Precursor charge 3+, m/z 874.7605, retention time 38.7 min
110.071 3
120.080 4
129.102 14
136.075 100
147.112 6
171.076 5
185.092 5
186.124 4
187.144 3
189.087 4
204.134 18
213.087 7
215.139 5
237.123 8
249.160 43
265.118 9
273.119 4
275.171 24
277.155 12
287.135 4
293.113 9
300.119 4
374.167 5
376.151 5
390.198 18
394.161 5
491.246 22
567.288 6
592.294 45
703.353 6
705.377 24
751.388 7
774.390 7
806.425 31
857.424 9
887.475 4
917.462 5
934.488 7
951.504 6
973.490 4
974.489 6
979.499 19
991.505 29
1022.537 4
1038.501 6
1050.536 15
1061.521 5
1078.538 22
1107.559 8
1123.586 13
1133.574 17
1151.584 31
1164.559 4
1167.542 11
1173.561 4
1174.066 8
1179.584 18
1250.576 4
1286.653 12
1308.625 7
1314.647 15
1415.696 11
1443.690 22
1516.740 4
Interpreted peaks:
y1 +K	147.112
y2 +G	204.134
y3 +A	275.171
y4 +D	390.198
y5 +T	491.246
y6 +T	592.294
y7 +L	705.377
y8 +T	806.425
y9 +Q	934.488
y10 +G	991.505
y11 +S	1078.538
y12 +T	1179.584
y13 +E	1308.625
y22(2+)	1173.561
b2 +YL	277.155
b6	751.388
b8 +VE	979.499
b9 +A	1050.536
b10 +T	1151.584
b11 +Y	1314.647
b12 +E	1443.690
y1-H2O	129.102
y2-H2O	186.124
y5-H2O(2+)	237.123
y9-NH3	917.462
y10-H2O	973.490
y22-H2O(2+)	1164.559
b10-H2O	1133.574
b10-H2O(2+)	567.288
a2	249.160
a8	951.504
a9	1022.537
a10	1123.586
a11	1286.653
a12	1415.696
int(TS-H2O)	171.076
int(TL-CO)	187.144
int(TS)	189.087
int(TL)	215.139
int(TY)	265.118
int(SGQ)	273.119
int(GQT)	287.135
int(YE)	293.113
int(TSGQ)	374.167
int(TYE-H2O)	376.151
int(TYE)	394.161
imm. F	120.080
imm. Y	136.075
y22(2+) isotope	1174.066
Interpretation: YLGNFRVEATYETSGQTLTTDAGK 99%
Calculated mass: 2621.2609 Da | Precursor mass error: -0.5 ppm | Backbone bonds with an ion: 18 of 23 | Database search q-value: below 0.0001 | Order not shown by the fragments: Y1-L2, G3-R6, V7-E8

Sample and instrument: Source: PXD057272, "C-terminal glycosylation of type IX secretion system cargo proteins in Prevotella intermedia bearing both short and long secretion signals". Sample source (organism): Prevotella intermedia ATCC 25611 = DSM 20706. The study characterises C-terminal glycosylation and signal cleavage of type IX secretion system cargo proteins in Prevotella intermedia, which carry short or long C-terminal signal domains. Membrane and outer membrane vesicle fractions were partially deglycosylated, separated by SDS-PAGE into gel segments and analysed by LC-MS/MS; culture fluid proteins below 10 kDa were analysed to locate cleavage sites. Sample conditions: strain: ATCC 25611; medium: brain-heart infusion and tryptic soy broth with hemin, vitamin K and cysteine; time: 24 h growth. The protease here was trypsin. MS instrument: Orbitrap Fusion Lumos.